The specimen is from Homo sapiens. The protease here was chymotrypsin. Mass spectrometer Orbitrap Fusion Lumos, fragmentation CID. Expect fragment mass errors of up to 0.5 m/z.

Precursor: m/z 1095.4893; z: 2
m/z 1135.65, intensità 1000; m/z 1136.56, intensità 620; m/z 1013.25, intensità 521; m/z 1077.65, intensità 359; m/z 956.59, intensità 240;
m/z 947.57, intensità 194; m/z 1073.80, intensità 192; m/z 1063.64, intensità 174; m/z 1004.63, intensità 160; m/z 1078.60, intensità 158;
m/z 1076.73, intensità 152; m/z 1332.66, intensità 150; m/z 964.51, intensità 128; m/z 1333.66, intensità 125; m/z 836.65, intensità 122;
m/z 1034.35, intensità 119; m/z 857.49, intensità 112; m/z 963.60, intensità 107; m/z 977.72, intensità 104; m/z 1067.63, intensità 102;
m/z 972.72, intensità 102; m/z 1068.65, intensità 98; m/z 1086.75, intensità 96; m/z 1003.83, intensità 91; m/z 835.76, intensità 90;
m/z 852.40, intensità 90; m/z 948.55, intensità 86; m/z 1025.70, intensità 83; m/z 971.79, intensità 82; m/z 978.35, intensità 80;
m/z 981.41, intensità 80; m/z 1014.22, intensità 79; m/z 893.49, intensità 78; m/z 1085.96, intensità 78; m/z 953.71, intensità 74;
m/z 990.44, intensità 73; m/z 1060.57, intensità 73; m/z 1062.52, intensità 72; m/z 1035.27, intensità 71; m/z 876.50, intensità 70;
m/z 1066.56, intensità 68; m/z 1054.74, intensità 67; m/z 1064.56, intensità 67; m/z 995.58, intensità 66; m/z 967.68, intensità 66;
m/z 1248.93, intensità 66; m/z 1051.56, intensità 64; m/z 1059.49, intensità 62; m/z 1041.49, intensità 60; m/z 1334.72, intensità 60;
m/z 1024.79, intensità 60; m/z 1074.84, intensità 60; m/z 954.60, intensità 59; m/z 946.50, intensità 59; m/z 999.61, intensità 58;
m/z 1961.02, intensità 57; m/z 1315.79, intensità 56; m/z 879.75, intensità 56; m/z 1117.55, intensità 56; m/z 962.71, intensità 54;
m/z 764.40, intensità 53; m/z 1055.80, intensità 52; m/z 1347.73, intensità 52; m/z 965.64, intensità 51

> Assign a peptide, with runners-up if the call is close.
- AVNFPM[Oxidation]RDGIDDESYGQIF (very strong)

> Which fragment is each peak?
- 947.57: b(8)
- 948.55: b(8) 13C
- 953.71: y(16)²⁺
- 956.59: b(17)²⁺
- 1004.63: b(9)
- 1013.25: b(18)²⁺
- 1073.80: y(9)
- 1074.84: y(9) 13C
- 1086.75: parent-H2O²⁺
- 1117.55: b(10)
- 1347.73: b(12)